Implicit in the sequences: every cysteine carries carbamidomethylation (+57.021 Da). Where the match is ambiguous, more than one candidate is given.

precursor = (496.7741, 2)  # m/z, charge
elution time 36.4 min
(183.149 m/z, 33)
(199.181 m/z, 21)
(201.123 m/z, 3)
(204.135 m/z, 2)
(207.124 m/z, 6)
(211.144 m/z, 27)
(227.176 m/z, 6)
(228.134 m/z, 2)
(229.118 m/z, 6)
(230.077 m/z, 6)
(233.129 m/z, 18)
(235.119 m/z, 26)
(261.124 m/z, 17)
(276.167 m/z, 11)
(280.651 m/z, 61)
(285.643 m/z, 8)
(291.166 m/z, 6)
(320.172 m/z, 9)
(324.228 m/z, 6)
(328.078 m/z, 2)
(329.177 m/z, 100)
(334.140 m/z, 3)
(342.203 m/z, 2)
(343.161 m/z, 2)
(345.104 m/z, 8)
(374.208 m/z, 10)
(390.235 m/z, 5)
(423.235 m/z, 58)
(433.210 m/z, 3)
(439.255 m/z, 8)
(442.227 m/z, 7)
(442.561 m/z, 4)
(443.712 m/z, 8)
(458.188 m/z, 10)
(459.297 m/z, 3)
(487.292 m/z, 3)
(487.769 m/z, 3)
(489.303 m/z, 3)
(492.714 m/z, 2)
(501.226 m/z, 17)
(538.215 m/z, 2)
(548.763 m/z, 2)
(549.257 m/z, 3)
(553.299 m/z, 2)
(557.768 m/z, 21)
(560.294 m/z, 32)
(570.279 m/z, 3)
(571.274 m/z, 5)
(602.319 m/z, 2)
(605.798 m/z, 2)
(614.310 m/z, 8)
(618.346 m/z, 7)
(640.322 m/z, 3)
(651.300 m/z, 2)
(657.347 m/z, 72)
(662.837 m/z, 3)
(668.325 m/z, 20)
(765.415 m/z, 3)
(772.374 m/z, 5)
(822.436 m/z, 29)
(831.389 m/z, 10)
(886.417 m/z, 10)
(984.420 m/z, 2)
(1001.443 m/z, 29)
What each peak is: y2 +GK = 204.14, y3 +S = 291.17, y4 +V = 390.24, y5 +V = 489.30, y6 +E = 618.35, y7 +F = 765.42, y8 +G = 822.44, b3 +GIG = 228.13, y7-H2O 2+ = 374.21, prec-H2O 2+ = 487.77
Candidate: GIGFEVVSGK
Confidence in the match: probable, 90%
Modified residues: none
Chemical formula: C45H73N11O14
Calculated monoisotopic mass: 991.5338 Da
Precursor mass error: -0.2 ppm
Matched intensity: 9%
Backbone bonds with an ion: 7 of 9
Source protein: AAA+ ATPase domain-containing protein (CTHT_0001250, G0RZ07)
Protein positions: 1085-1094
Order not fixed by the main ion series: G1-I2, G9-K10

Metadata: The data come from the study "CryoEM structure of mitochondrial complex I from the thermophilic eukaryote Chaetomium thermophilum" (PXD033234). Organism: Thermochaetoides thermophila. Recorded for this sample: material: purified mitochondrial complex I. Peptides were generated by digestion with trypsin. Fragment spectra were generated by HCD and measured on Orbitrap Fusion Lumos.